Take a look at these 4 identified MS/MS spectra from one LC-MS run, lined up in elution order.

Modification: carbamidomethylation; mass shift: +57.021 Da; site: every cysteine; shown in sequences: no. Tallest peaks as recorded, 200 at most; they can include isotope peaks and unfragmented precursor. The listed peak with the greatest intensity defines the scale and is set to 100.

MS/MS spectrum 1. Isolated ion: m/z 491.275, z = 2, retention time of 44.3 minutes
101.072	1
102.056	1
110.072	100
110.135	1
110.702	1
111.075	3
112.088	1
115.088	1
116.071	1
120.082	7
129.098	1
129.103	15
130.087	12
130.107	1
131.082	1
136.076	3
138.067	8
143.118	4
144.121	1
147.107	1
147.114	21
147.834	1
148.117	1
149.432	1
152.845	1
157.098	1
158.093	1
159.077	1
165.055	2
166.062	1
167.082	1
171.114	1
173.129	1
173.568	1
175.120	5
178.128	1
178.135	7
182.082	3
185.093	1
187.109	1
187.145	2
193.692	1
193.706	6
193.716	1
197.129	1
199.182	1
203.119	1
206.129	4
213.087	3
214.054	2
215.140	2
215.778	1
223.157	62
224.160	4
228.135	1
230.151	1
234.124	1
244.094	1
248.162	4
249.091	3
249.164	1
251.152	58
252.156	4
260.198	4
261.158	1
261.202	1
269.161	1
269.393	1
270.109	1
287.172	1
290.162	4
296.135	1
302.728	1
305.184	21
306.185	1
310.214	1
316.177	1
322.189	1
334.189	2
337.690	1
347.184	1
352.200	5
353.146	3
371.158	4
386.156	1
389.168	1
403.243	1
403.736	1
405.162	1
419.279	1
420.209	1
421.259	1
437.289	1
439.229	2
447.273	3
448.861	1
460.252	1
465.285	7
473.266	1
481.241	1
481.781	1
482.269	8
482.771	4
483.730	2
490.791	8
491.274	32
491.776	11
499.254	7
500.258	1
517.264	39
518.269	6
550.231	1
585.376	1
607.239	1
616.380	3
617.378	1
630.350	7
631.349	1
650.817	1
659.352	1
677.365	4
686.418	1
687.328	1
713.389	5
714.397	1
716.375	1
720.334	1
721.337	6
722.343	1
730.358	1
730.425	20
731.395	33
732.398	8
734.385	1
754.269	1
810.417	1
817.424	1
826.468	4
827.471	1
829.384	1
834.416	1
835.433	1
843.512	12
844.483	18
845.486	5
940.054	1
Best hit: HLTLPDGTK, probability 0.99
Source protein: V-type proton ATPase subunit B, brain isoform (ATP6V1B2, P21281); Order taken from the database: none
Annotated peaks: 110.07 is H immonium, 111.08 is H immonium iso1, 129.10 is y(1)-H2O, 130.09 is y(1)-NH3, 130.11 is y(1)-H2O iso1, 131.08 is internal GT-CO, 147.11 is y(1), 148.12 is y(1) iso1, 159.08 is internal GT, 185.09 is internal PD-CO, 187.15 is internal LT-CO, 197.13 is internal LT-H2O, 213.09 is internal PD, 215.14 is internal LT, 223.16 is a(2), 224.16 is a(2) iso1, 230.15 is y(2)-H2O, 248.16 is y(2), 249.16 is y(2) iso1, 251.15 is b(2), 252.16 is b(2) iso1, 270.11 is internal PDG, 287.17 is y(3)-H2O, 305.18 is y(3), 306.19 is y(3) iso1, 334.19 is b(3)-H2O, 352.20 is b(3), 371.16 is internal PDGT, 420.21 is y(4), 437.29 is a(4), 447.27 is b(4)-H2O, 465.29 is b(4), 482.27 is parent-H2O^2+, 482.77 is parent-H2O^2+ iso1, 491.27 is parent^2+, 491.78 is parent^2+ iso1, 499.25 is y(5)-H2O, 500.26 is y(5)-H2O iso1, 517.26 is y(5), 518.27 is y(5) iso1, 630.35 is y(6), 631.35 is y(6) iso1, 659.35 is b(6)-H2O, 677.37 is b(6), 713.39 is y(7)-H2O, 714.40 is y(7)-H2O iso1, 716.38 is b(7)-H2O, 731.40 is y(7), 732.40 is y(7) iso1, 734.39 is b(7), 817.42 is b(8)-H2O, 826.47 is y(8)-H2O, 827.47 is y(8)-H2O iso1, 835.43 is b(8), 844.48 is y(8), 845.49 is y(8) iso1

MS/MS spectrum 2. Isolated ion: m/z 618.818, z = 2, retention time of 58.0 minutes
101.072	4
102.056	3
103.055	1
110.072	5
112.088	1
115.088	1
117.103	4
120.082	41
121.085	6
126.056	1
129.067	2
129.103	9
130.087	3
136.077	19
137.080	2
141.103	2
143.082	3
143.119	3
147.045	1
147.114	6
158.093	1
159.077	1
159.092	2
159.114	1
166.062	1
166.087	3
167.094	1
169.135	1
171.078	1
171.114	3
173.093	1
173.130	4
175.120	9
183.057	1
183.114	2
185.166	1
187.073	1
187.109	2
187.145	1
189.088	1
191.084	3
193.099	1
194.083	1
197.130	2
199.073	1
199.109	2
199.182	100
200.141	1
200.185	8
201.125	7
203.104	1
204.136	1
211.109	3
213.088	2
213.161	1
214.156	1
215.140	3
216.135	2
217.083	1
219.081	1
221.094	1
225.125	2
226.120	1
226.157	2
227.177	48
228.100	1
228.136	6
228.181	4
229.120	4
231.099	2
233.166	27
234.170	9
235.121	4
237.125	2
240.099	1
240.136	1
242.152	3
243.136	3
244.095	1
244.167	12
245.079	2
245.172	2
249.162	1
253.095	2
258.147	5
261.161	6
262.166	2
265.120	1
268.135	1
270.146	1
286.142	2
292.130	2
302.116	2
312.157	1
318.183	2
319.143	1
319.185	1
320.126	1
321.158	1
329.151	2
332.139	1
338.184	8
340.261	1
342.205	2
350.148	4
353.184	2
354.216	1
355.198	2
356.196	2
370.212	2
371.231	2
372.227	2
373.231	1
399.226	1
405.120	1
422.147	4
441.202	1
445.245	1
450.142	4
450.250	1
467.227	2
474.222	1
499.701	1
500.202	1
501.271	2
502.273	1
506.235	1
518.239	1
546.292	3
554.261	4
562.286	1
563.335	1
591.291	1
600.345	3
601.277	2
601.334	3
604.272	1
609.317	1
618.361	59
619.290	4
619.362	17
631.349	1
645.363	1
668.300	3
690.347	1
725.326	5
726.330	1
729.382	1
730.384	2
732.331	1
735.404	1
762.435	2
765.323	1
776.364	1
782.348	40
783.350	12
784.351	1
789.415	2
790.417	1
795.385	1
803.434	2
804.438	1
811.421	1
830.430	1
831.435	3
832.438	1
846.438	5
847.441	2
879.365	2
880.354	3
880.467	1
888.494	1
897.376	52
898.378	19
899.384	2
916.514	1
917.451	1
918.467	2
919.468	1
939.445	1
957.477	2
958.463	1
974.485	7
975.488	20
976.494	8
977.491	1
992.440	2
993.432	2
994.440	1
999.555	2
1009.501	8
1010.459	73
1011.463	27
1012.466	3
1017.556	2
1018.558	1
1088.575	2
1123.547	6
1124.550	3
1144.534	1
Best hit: IIIDGGNSEYR, probability 0.99
Source protein: 6-phosphogluconate dehydrogenase, decarboxylating (PGD, P52209); Order taken from the database: none
Annotated peaks: 102.06 is E immonium, 112.09 is R-NH3 immonium, 136.08 is Y immonium, 137.08 is Y immonium iso1, 158.09 is y(1)-NH3, 175.12 is y(1), 189.09 is internal SE-CO, 199.07 is internal SE-H2O, 199.18 is a(2), 200.19 is a(2) iso1, 201.13 is internal ID-CO, 217.08 is internal SE, 227.18 is b(2), 228.18 is b(2) iso1, 229.12 is internal ID, 286.14 is internal IDG, 321.16 is y(2)-NH3, 338.18 is y(2), 340.26 is b(3), 342.21 is internal IID, 399.23 is internal IIDG, 467.23 is y(3), 554.26 is y(4), 668.30 is y(5), 725.33 is y(6), 726.33 is y(6) iso1, 765.32 is y(7)-NH3, 782.35 is y(7), 783.35 is y(7) iso1, 784.35 is y(7) iso2, 879.37 is y(8)-H2O, 880.35 is y(8)-NH3, 897.38 is y(8), 898.38 is y(8) iso1, 899.38 is y(8) iso2, 993.43 is y(9)-NH3, 994.44 is y(9)-NH3 iso1, 1010.46 is y(9), 1011.46 is y(9) iso1, 1012.47 is y(9) iso2, 1123.55 is y(10), 1124.55 is y(10) iso1

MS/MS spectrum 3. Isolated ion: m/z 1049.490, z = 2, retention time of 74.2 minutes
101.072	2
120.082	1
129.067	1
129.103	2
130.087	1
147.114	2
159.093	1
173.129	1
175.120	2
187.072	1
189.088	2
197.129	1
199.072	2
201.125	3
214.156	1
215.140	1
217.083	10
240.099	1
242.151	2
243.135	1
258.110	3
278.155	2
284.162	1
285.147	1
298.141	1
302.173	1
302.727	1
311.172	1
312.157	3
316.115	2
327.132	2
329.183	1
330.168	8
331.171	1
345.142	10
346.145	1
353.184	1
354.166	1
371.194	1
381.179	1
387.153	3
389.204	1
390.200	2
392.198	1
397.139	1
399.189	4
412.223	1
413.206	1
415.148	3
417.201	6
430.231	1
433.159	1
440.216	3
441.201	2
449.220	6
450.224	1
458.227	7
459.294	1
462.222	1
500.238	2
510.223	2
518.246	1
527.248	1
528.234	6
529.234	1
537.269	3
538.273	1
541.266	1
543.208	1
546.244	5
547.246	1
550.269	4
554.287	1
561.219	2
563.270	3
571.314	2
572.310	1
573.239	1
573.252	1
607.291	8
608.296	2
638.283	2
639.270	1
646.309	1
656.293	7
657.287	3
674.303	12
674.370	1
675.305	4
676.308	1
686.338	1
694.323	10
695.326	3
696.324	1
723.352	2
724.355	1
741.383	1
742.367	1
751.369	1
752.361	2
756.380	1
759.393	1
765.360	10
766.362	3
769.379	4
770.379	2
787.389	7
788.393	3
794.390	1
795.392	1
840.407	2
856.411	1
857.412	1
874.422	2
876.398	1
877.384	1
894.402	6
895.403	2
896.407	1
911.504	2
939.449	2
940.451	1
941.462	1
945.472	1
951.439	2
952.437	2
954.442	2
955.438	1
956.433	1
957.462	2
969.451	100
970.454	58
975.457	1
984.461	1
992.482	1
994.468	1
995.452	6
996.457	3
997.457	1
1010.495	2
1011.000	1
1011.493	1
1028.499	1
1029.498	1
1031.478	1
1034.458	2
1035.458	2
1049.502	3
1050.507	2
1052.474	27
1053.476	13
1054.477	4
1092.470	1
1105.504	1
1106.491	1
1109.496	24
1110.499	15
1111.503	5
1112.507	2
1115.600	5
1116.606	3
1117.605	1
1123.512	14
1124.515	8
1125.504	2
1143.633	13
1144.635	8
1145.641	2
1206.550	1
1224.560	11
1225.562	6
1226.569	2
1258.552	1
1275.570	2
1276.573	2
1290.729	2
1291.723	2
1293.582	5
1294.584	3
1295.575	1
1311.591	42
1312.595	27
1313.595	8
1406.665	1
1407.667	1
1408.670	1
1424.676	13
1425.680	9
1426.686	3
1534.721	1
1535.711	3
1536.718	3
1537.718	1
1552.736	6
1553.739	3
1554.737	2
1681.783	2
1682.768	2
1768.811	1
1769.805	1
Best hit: TDLSEQISTAGTEASGTGNMK, probability 0.99
Source protein: Glycogen phosphorylase, liver form (PYGL, P06737); Order taken from the database: T1-D2
Annotated peaks: 101.07 is Q immonium, 129.07 is internal AG, 129.10 is y(1)-H2O, 130.09 is y(1)-NH3, 147.11 is y(1), 173.13 is internal LS-CO, 189.09 is a(2), 199.07 is b(2)-H2O, 201.13 is internal LS, 214.16 is internal QI-CO, 217.08 is b(2), 240.10 is internal EQ-H2O, 242.15 is internal QI, 258.11 is internal EQ, 278.16 is y(2), 302.17 is a(3), 311.17 is internal QIS-H2O, 312.16 is b(3)-H2O, 327.13 is internal SEQ-H2O, 329.18 is internal QIS, 330.17 is b(3), 331.17 is b(3) iso1, 345.14 is internal SEQ, 346.15 is internal SEQ iso1, 353.18 is internal EQI-H2O, 371.19 is internal EQI, 389.20 is a(4), 392.20 is y(3), 399.19 is b(4)-H2O, 417.20 is b(4), 430.23 is internal QIST, 449.22 is y(4), 450.22 is y(4) iso1, 458.23 is internal LSEQ, 518.25 is a(5), 528.23 is b(5)-H2O, 529.23 is b(5)-H2O iso1, 546.24 is b(5), 547.25 is b(5) iso1, 550.27 is y(5), 607.29 is y(6), 608.30 is y(6) iso1, 646.31 is a(6), 674.30 is b(6), 675.31 is b(6) iso1, 676.31 is b(6) iso2, 694.32 is y(7), 695.33 is y(7) iso1, 696.32 is y(7) iso2, 759.39 is a(7), 765.36 is y(8), 766.36 is y(8) iso1, 769.38 is b(7)-H2O, 770.38 is b(7)-H2O iso1, 787.39 is b(7), 788.39 is b(7) iso1, 856.41 is b(8)-H2O, 857.41 is b(8)-H2O iso1, 874.42 is b(8), 876.40 is y(9)-H2O, 877.38 is y(9)-NH3, 894.40 is y(9), 895.40 is y(9) iso1, 896.41 is y(9) iso2, 957.46 is b(9)-H2O, 995.45 is y(10), 996.46 is y(10) iso1, 997.46 is y(10) iso2, 1028.50 is b(10)-H2O, 1029.50 is b(10)-H2O iso1, 1034.46 is y(11)-H2O, 1035.46 is y(11)-H2O iso1, 1052.47 is y(11), 1053.48 is y(11) iso1, 1054.48 is y(11) iso2, 1105.50 is y(12)-H2O, 1106.49 is y(12)-NH3, 1123.51 is y(12), 1124.52 is y(12) iso1, 1206.55 is y(13)-H2O, 1224.56 is y(13), 1225.56 is y(13) iso1, 1226.57 is y(13) iso2, 1293.58 is y(14)-H2O, 1294.58 is y(14)-H2O iso1, 1311.59 is y(14), 1312.60 is y(14) iso1, 1313.60 is y(14) iso2, 1406.67 is y(15)-H2O, 1407.67 is y(15)-H2O iso1, 1408.67 is y(15)-H2O iso2, 1424.68 is y(15), 1425.68 is y(15) iso1, 1426.69 is y(15) iso2, 1534.72 is y(16)-H2O, 1535.71 is y(16)-NH3, 1536.72 is y(16)-NH3 iso1, 1537.72 is y(16)-NH3 iso2, 1552.74 is y(16), 1553.74 is y(16) iso1, 1554.74 is y(16) iso2, 1681.78 is y(17), 1768.81 is y(18), 1769.81 is y(18) iso1

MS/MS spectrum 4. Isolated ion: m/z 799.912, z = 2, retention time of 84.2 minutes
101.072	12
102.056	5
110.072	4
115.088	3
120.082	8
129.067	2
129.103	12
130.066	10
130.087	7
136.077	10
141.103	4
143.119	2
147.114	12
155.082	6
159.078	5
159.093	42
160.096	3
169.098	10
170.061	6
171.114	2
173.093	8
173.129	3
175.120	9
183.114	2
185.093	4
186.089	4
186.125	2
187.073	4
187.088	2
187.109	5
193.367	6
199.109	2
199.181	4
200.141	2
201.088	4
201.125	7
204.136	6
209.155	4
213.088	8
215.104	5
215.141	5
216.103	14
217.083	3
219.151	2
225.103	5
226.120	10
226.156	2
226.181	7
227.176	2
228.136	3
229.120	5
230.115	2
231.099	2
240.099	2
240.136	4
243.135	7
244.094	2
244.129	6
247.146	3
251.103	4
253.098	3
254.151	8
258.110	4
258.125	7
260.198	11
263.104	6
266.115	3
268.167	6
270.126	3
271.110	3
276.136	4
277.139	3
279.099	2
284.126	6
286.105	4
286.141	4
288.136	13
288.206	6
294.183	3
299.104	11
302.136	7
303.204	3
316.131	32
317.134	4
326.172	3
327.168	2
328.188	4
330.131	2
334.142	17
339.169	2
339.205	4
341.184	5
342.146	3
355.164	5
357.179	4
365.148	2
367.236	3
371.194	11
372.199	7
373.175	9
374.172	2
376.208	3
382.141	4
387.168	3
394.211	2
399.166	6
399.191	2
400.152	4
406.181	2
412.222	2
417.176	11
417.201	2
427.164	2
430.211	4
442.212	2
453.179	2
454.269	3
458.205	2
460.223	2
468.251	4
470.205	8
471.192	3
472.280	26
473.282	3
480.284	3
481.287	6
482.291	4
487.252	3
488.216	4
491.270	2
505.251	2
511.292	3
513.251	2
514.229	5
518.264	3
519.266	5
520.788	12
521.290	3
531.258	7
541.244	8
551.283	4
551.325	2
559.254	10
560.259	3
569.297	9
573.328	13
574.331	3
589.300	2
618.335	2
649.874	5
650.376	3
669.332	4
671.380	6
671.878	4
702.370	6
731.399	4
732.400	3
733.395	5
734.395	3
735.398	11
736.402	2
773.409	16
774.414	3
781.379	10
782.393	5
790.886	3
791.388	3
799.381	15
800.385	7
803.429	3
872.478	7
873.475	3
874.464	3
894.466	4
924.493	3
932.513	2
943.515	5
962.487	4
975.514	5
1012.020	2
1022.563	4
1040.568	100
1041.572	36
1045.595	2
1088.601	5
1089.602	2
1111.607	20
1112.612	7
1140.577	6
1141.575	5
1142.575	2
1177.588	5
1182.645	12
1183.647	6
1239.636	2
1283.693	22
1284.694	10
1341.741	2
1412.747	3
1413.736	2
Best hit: WETAAPAVAETPDIK, probability 0.99
Source protein: Small ribosomal subunit protein uS7 (RPS5, P46782); Order taken from the database: P12-D13
Annotated peaks: 102.06 is E immonium, 129.10 is y(1)-H2O, 130.09 is y(1)-NH3, 141.10 is internal AP-CO, 143.12 is internal AV-CO, 147.11 is y(1), 155.08 is internal TA-H2O, 159.09 is W immonium, 160.10 is W immonium iso1, 169.10 is internal AP, 171.11 is internal AV, 173.09 is internal TA, 185.09 is internal PD-CO, 199.11 is internal TP, 201.09 is internal AE, 201.13 is internal DI-CO, 213.09 is internal PD, 226.12 is internal TAA-H2O, 229.12 is internal DI, 231.10 is internal ET, 240.14 is internal AAP, 244.13 is internal TAA, 260.20 is y(2), 268.17 is internal PAV, 284.13 is internal ETA-H2O, 288.14 is a(2), 302.14 is internal ETA, 316.13 is b(2), 317.13 is b(2) iso1, 326.17 is internal PDI, 339.21 is internal APAV, 341.18 is internal TAAP, 371.19 is internal AVAE, 373.18 is internal ETAA, 399.17 is b(3)-H2O, 399.19 is internal AETP, 417.18 is b(3), 454.27 is y(4)-H2O, 460.22 is a(4), 468.25 is internal PAVAE, 470.21 is b(4)-H2O, 472.28 is y(4), 473.28 is y(4) iso1, 488.22 is b(4), 520.79 is y(10)^2+, 521.29 is y(10)^2+ iso1, 531.26 is a(5), 541.24 is b(5)-H2O, 559.25 is b(5), 560.26 is b(5) iso1, 569.30 is internal PAVAET, 573.33 is y(5), 574.33 is y(5) iso1, 702.37 is y(6), 773.41 is y(7), 774.41 is y(7) iso1, 872.48 is y(8), 873.48 is y(8) iso1, 943.52 is y(9), 1022.56 is y(10)-H2O, 1040.57 is y(10), 1041.57 is y(10) iso1, 1111.61 is y(11), 1112.61 is y(11) iso1, 1182.65 is y(12), 1183.65 is y(12) iso1, 1283.69 is y(13), 1284.69 is y(13) iso1, 1412.75 is y(14)

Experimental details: organism=Homo sapiens. Recorded for this sample: material: saliva; clinical group: healthy; fraction: 2. Fragmentation technique: HCD.